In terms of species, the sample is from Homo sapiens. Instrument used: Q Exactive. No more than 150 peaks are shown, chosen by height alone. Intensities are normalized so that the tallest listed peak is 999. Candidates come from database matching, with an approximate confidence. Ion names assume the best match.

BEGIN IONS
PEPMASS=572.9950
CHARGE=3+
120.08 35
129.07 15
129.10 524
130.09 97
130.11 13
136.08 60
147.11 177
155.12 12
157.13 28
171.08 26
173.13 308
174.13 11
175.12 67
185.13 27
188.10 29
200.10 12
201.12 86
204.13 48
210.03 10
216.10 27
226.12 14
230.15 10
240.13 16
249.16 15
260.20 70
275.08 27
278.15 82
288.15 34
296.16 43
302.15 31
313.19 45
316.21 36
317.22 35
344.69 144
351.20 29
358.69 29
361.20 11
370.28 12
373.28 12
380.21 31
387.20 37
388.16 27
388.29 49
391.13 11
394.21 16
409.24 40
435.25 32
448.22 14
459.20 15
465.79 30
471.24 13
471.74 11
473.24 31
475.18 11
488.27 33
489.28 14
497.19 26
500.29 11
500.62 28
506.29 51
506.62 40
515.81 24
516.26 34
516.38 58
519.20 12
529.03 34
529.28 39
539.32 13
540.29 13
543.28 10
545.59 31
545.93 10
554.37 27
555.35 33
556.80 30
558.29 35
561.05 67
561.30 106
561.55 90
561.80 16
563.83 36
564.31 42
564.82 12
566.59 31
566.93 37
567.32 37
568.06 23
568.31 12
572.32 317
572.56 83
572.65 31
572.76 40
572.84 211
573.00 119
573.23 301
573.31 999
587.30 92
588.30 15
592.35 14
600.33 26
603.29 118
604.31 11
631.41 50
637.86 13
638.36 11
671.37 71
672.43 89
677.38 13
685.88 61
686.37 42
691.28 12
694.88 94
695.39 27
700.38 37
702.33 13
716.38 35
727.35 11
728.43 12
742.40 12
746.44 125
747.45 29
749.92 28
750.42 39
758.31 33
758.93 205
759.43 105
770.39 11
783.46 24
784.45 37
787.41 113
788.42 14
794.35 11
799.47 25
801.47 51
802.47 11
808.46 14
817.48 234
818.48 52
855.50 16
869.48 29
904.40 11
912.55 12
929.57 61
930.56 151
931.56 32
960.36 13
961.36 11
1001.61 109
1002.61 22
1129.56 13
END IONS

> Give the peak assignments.
y1-H2O at 129.10, y1-NH3 at 130.09, y1-H2O iso1 at 130.11, y1 at 147.11, LA-CO internal at 157.13, a2 at 173.13, a2 iso1 at 174.13, LA internal at 185.13, b2 at 201.12, y2 at 260.20, NC(cam) internal at 275.08, b5^2 at 302.15, y5^2 at 316.21, b6^2 at 358.69, y3-H2O at 370.28, NC(cam)L internal at 388.16, y3 at 388.29, b7^2 at 394.21, y7^2 at 409.24, NC(cam)LA internal at 459.20, y8^2 at 465.79, y13^3 at 506.29, y13^3 iso1 at 506.62, KNC(cam)L internal at 516.26, y4 at 516.38, y14^3 at 539.32, precursor-NH3^3 at 567.32, precursor^3 at 573.00, b5 at 603.29, y5 at 631.41, y11^2 at 637.86, y11^2 iso1 at 638.36, y12-H2O^2 at 685.88, y12-H2O^2 iso1 at 686.37, y12^2 at 694.88, y12^2 iso1 at 695.39, b6 at 716.38, y6-H2O at 728.43, y6 at 746.44, y6 iso1 at 747.45, y13-H2O^2 at 749.92, y13-NH3^2 at 750.42, y13^2 at 758.93, y13^2 iso1 at 759.43, b7-NH3 at 770.39, b7 at 787.41, b7 iso1 at 788.42, y7-H2O at 799.47, y14^2 at 808.46, y7 at 817.48, y7 iso1 at 818.48, y8-H2O at 912.55, y8 at 930.56, y8 iso1 at 931.56, y9 at 1001.61, y9 iso1 at 1002.61

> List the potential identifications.
TVKNC(cam)LALADDKKLK
Conf.: secure